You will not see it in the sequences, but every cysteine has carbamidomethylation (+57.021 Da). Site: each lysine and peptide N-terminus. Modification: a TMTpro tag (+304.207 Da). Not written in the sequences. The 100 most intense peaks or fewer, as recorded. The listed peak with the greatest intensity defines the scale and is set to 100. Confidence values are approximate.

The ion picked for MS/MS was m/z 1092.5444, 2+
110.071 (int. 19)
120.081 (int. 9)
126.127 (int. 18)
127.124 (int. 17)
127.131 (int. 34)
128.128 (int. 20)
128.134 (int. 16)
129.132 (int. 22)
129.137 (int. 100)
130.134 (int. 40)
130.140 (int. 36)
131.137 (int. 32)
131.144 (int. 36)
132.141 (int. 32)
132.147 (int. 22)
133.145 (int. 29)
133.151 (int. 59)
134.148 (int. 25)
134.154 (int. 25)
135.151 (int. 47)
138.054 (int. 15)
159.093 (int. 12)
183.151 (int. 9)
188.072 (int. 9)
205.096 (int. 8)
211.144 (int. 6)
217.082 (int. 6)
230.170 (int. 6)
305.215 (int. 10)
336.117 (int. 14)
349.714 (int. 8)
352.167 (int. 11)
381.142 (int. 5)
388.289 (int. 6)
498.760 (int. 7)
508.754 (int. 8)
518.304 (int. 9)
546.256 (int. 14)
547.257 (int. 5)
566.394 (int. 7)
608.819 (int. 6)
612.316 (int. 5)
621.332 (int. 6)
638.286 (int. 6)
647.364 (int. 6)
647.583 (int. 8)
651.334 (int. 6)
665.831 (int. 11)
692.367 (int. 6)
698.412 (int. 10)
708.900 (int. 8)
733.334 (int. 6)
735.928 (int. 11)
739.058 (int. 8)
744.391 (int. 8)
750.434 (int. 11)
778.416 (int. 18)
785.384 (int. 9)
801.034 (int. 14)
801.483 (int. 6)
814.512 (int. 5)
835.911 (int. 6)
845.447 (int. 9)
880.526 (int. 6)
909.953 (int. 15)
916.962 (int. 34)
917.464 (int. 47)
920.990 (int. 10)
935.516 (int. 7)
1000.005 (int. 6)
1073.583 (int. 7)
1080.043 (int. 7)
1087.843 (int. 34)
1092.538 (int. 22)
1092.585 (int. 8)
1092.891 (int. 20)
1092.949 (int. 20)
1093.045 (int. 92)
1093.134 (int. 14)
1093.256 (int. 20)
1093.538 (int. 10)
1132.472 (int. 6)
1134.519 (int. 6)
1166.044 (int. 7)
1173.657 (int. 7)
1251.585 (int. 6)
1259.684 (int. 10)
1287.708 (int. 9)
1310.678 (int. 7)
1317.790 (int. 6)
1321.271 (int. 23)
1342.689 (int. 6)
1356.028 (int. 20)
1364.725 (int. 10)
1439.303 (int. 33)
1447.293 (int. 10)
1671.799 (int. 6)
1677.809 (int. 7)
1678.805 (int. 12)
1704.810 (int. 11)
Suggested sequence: GTWERPGGAAPLGYDFW
Conf.: less likely
Other candidates: none found
Measured neutral mass: 2183.074 Da
Assigned peaks: 205.10 = y1, 352.17 = y2, 778.42 = b4, 608.82 = b9²⁺, 916.96 = b15²⁺, 1704.81 = y15-NH3, 917.46 = b5-NH3, 1092.54 = precursor²⁺, 120.08 = imm F, 159.09 = imm W, 305.22 = tag ion, 126.13 = reporter ion, 127.12 = reporter ion, 127.13 = reporter ion, 128.13 = reporter ion, 128.13 = reporter ion, 129.13 = reporter ion, 129.14 = reporter ion, 130.13 = reporter ion, 130.14 = reporter ion, 131.14 = reporter ion, 131.14 = reporter ion, 132.14 = reporter ion, 132.15 = reporter ion, 133.15 = reporter ion, 133.15 = reporter ion, 134.15 = reporter ion, 134.15 = reporter ion, 135.15 = reporter ion

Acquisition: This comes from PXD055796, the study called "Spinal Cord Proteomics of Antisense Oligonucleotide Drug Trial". This sample is of Homo sapiens origin. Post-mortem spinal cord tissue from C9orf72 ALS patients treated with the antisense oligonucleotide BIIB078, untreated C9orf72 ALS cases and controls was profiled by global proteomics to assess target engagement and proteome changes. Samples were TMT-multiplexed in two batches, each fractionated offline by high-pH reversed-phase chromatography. The sample: run type: fraction series; material: spinal cord tissue; extract: high-pH reversed-phase peptide fraction; fraction: 86. The proteins were cleaved with trypsin. Fragmentation was carried out by HCD, with Orbitrap Astral as the instrument.